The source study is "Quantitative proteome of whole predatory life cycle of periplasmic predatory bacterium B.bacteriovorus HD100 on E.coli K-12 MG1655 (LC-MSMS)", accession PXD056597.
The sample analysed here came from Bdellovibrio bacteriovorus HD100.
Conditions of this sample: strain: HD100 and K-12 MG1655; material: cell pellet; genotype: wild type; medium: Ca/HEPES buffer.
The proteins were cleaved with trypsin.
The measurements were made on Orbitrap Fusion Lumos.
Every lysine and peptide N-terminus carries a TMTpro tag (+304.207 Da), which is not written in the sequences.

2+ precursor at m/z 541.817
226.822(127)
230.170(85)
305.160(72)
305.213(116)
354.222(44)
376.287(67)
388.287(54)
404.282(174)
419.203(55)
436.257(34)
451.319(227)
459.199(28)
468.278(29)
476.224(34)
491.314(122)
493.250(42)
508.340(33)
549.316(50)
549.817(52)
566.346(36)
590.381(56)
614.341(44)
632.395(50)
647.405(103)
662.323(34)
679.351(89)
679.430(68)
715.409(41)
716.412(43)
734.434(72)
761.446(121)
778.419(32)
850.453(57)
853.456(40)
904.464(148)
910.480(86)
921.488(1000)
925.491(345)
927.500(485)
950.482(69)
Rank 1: VSVGNFR
Est. probability: 99%
Other candidates: nothing close
Modified residues: only the fixed ones | Formula: C42[13C]7H80N12[15N]2O13 | Monoisotopic mass: 1081.6205 Da | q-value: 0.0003 | Taxon: Bdellovibrio bacteriovorus | Order not shown by the fragments: F6-R7
Fragment matches: 305.160 (y2-NH3), 305.213 (cleaved tag), 376.287 (a1), 404.282 (b1), 419.203 (y3-NH3), 476.224 (y4-NH3), 491.314 (b2), 493.250 (y4), 590.381 (b3), 647.405 (b4), 662.323 (y6-NH3), 679.351 (y6), 761.446 (b5)